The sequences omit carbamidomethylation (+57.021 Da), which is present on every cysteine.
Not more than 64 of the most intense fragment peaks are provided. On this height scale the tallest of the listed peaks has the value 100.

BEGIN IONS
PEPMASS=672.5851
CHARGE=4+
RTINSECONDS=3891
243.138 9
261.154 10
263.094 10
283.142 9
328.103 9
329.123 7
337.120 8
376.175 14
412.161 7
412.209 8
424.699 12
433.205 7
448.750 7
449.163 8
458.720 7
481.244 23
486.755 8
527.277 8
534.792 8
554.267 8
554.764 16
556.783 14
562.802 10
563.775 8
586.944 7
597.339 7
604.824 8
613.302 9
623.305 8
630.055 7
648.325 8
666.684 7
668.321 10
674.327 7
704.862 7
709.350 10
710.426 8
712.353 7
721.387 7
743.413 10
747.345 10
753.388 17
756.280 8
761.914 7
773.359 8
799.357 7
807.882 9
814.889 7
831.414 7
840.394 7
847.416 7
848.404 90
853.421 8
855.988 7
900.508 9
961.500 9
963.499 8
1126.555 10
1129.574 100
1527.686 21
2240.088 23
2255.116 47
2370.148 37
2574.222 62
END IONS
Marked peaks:
y2	261.154
y3	376.175
y7	848.404
y7++	424.699
y8	961.500
y8++	481.244
y10	1129.574
y13++	773.359
y19	2255.116
y20	2370.148
y21++++	630.055
y22	2574.222
b4	433.205
y10-NH3++	556.783
y13-H2O	1527.686
b10-H2O++	562.802
parent-NH3++++	668.321
Sequence: LGFDPIRTELWDDPAITENKDNK 0.90
Theoretical neutral mass: 2686.3239 Da
Precursor mass error: -4.7 ppm
Explained intensity: 54%
Bonds covered: 10 of 22
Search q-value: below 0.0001

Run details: Proteins were subjected to digestion with trypsin.